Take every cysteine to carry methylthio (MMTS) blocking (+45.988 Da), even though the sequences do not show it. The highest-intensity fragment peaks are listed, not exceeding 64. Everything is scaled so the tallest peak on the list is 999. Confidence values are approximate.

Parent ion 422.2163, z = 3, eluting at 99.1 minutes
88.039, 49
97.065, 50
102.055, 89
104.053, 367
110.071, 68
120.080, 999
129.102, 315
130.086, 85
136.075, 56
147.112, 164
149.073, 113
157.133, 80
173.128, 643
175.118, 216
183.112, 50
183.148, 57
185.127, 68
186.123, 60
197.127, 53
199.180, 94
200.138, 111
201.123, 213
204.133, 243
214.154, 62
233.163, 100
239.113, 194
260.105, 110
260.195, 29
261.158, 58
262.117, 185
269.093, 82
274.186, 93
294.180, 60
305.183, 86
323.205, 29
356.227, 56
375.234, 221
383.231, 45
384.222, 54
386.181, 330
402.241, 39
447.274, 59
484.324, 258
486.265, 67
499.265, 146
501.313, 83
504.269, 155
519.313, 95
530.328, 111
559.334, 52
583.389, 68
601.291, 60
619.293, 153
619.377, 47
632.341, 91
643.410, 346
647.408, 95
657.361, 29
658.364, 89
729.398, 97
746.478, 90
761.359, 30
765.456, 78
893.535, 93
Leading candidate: THFLFDETVR
How sure: 65%
Also possible: THFIFDETVR (confidence 35%)
I/L variants: identical fragment masses.
Measured neutral mass: 1263.627 Da
Interpreted peaks (top candidate):
- immonium F, 120.080
- b_3, 386.181
- y_3, 375.234
- y_1, 175.118
- b_2, 239.113
- b_4, 499.265
- y_2, 274.186
- immonium E, 102.055
- immonium H, 110.071
- y_4-H2O, 486.265
- y_5-H2O, 601.291
- immonium D, 88.039
- b_6, 761.359
Likely co-fragmented peptide: MQIFVKTLTGK (3+), giving y_1 147.112, y_2 204.133, b_2 260.105, y_3 305.183, y_5 519.313, y_6 647.408, y_7 746.478, y_8 893.535

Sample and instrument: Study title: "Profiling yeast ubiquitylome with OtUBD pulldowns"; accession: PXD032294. Origin (species): Saccharomyces cerevisiae. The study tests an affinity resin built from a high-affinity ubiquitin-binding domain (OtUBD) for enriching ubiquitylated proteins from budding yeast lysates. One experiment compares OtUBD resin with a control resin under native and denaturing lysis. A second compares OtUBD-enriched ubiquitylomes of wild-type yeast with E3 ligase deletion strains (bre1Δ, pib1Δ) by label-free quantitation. Recorded for this sample: material: whole cell lysate, affinity pulldown eluate; medium: YPD; time: mid-exponential phase. Proteins were subjected to digestion with trypsin. The mass spectrometer was Q Exactive.